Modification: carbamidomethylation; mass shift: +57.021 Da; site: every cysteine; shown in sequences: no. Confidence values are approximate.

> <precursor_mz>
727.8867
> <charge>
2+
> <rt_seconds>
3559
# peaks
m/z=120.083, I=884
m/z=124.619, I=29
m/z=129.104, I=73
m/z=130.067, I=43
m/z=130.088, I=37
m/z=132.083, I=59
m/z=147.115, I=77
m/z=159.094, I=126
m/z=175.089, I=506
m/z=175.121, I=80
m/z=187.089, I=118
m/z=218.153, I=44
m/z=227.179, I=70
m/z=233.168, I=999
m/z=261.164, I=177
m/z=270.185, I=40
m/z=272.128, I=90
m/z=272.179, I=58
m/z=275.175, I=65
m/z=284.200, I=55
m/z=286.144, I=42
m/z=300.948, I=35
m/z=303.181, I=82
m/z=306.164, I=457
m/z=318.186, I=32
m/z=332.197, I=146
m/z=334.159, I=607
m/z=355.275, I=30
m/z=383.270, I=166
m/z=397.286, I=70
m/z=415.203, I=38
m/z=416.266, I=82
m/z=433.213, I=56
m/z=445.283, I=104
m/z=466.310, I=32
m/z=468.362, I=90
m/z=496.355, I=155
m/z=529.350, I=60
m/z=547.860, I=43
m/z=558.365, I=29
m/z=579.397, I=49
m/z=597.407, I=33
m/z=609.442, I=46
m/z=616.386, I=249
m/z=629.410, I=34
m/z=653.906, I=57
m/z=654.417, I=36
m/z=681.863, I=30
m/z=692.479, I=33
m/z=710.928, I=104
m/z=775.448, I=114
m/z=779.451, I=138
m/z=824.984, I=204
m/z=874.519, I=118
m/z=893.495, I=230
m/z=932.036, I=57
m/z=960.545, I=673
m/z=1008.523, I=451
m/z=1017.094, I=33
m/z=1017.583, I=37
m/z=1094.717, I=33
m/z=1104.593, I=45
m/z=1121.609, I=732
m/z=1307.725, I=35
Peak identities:
  175.121 y1
  303.181 y2
  416.266 y3
  529.350 y4
  616.386 y5
  779.451 y6
  893.495 y7
  1008.523 y8
  1121.609 y9
  334.159 b2
  306.164 a2
  227.179 LL internal
  415.203 WLD internal
  120.083 F immonium
  159.094 W immonium
Suggested sequence: FWLDNYSLLQR
Confidence: confident
PTMs: none
Chemical formula: C69H99N17O18
Intensity explained: 45%
Bond coverage: 9 of 10
Measured neutral mass: 1453.759 Da

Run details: Sample details: material: bacterial cells; medium: meat simulation medium; time: exponential growth phase. The digest was prepared with trypsin. For these measurements the instrument was Q Exactive HF-X and fragmentation was done by HCD.